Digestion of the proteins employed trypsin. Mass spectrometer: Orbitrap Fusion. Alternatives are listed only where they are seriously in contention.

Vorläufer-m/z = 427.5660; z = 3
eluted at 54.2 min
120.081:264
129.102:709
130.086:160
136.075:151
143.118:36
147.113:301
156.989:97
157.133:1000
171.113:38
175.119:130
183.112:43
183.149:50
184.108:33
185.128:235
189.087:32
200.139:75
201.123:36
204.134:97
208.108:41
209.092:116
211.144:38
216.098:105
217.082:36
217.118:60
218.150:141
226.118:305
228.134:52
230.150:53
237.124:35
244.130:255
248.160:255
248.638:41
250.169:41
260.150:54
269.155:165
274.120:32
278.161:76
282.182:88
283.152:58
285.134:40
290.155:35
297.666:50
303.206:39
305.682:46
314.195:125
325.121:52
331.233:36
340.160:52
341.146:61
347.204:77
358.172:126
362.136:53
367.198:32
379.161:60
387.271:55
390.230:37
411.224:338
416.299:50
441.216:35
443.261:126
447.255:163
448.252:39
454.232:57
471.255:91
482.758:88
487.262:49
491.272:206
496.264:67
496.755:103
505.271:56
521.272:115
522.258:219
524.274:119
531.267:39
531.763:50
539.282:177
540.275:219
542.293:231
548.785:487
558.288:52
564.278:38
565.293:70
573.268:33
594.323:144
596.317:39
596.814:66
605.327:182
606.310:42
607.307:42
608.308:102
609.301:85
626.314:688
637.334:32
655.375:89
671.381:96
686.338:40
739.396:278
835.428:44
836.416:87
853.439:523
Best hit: ALDKNISQYTK - firm
Modified residues: none | Formula: C56H93N15O19 | Precursor error: -0.8 ppm | Share of listed intensity explained: 65% | Backbone bonds with an ion: 10 of 10 | From protein: ABC transporter, solute-binding protein (CLOSTASPAR_00957, C0CVF4) | Position in protein: 243-253 | Protein's organism: [Clostridium] asparagiforme | Neutral mass: 1279.676 Da
Annotated peaks: 129.10 y1-H2O | 130.09 y1-NH3 | 136.08 imm. Y | 147.11 y1 | 157.13 a2 | 183.11 internal-IS-H2O | 185.13 b2 | 200.14 internal-NI-CO | 201.12 internal-IS | 216.10 internal-SQ | 228.13 internal-NI | 230.15 y2-H2O | 244.13 internal-DK | 248.16 y2 | 358.17 internal-DKN | 379.16 internal-SQY | 411.22 y3 | 443.26 internal-KNIS | 471.26 internal-LDKN | 482.76 y8-NH3^2 | 491.27 y8^2 | 521.27 y4-H2O | 522.26 y4-NH3 | 539.28 y4 | 540.28 y9-NH3^2 | 542.29 b5 | 548.79 y9^2 | 596.32 y10-H2O^2 | 596.81 y10-NH3^2 | 605.33 y10^2 | 608.31 y5-H2O | 626.31 y5 | 655.38 b6 | 739.40 y6 | 835.43 y7-H2O | 836.42 y7-NH3 | 853.44 y7